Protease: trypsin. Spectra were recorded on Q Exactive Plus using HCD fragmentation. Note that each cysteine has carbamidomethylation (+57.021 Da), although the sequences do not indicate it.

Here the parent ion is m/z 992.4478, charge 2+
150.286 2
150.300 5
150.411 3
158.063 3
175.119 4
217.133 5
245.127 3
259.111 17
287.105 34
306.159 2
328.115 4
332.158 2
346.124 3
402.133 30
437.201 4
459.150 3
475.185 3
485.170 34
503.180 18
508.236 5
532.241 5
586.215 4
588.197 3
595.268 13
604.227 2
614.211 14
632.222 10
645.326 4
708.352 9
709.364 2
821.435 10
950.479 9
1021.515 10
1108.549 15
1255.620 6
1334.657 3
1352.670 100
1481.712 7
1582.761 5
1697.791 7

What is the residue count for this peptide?
Number of residues: 17.

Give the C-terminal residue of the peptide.
Arginine, written R.

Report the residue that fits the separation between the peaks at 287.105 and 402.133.
The residue mass of aspartate (D) is 115.027, which matches the gap of 115.028.

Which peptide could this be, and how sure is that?
[Delta:H(2)C(2)]-MEDTEPFSAELLSAMMR
Probability: 0.85
Next best: another sequence or form (0.15)

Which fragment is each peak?
175.119 -> y1 | 306.159 -> y2 | 437.201 -> y3 | 508.236 -> y4 | 595.268 -> y5 | 708.352 -> y6 | 821.435 -> y7 | 950.479 -> y8 | 1021.515 -> y9 | 1108.549 -> y10 | 1255.620 -> y11 | 1352.670 -> y12 | 1481.712 -> y13 | 1582.761 -> y14 | 1697.791 -> y15 | 158.063 -> b1 | 287.105 -> b2 | 402.133 -> b3 | 503.180 -> b4 | 632.222 -> b5 | 1334.657 -> y12-H2O | 485.170 -> b4-H2O | 614.211 -> b5-H2O | 259.111 -> a2 | 475.185 -> a4 | 604.227 -> a5 | 217.133 -> int(PF-CO) | 245.127 -> int(PF) | 328.115 -> int(EDT-H2O) | 332.158 -> int(PFS) | 346.124 -> int(EDT) | 532.241 -> int(PFSAE) | 645.326 -> int(PFSAEL)

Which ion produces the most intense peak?
At m/z 1352.670: y12, corresponding to the last 12 residues (PFSAELLSAMMR), charge 1+.

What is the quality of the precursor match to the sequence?
The calculated m/z equals 992.4467; accordingly, the error equals +1.1 ppm.

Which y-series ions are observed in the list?
y1, y2, y3, y4, y5, y6, y7, y8, y9, y10, y11, y12, y13, y14 and y15.

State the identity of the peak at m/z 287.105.
m/z 287.105 = b2; the first 2 residues (ME), charge 1+.